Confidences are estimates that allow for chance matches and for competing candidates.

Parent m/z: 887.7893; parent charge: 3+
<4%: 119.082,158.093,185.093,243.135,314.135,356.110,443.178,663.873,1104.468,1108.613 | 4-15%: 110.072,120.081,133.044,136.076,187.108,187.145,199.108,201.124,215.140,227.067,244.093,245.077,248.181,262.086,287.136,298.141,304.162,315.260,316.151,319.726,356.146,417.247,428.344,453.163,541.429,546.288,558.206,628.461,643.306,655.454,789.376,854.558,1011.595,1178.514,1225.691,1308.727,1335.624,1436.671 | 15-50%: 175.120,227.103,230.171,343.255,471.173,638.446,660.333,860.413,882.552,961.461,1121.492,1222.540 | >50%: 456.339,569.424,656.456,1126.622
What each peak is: imm. C(cam) at 133.044, y1-NH3 at 158.093, y1 at 175.120, internal SP at 185.093, internal TL-CO at 187.145, internal PE-CO at 199.108, internal IS at 201.124, internal TL at 215.140, internal EN[+0.9840]-H2O at 227.067, internal PE at 227.103, tag ion at 230.171, internal Q[+0.9840]L at 243.135, internal EN at 244.093, internal EN[+0.9840] at 245.077, internal TC[+57.0215] at 262.086, y2-NH3 at 287.136, internal N[+0.9840]VT-H2O at 298.141, y2 at 304.162, internal SPE at 314.135, a1 at 315.260, internal N[+0.9840]VT at 316.151, b1 at 343.255, internal PEE at 356.146, y3 at 417.247, a2 at 428.344, internal SPEE at 443.178, b2 at 456.339, internal PEEN[+0.9840] at 471.173, a3 at 541.429, y4 at 546.288, b3 at 569.424, a4 at 628.461, b4-H2O at 638.446, y5-NH3 at 643.306, b4 at 656.456, y5 at 660.333, y6 at 789.376, a6 at 854.558, y7 at 860.413, b6 at 882.552, y8 at 961.461, b7 at 1011.595, y9-NH3 at 1104.468, b8-H2O at 1108.613, y9 at 1121.492, b8 at 1126.622, y10 at 1222.540, b9 at 1225.691, b10-H2O at 1308.727, y11 at 1335.624, y12 at 1436.671
Peptide call: [+229.1629]-IIISPEEN[+0.9840]VTLTC[+57.0215]TAENQ[+0.9840]LER
Match confidence: very likely
Calculated monoisotopic mass: 2660.3418 Da
Mass error: +1.6 ppm
Matched intensity: 92%
Bonds covered: 19 of 20
Protein: CD166 antigen (Alcam, Q61490)
Residues: 473-493
Taxon: Mus musculus
Neutral mass: 2660.346 Da

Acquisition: Sample source (organism): Mus musculus. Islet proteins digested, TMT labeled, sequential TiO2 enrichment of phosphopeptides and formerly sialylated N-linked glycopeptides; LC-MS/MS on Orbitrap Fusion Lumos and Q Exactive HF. Experimental condition: strain: C57BL/6J; material: pancreatic islets.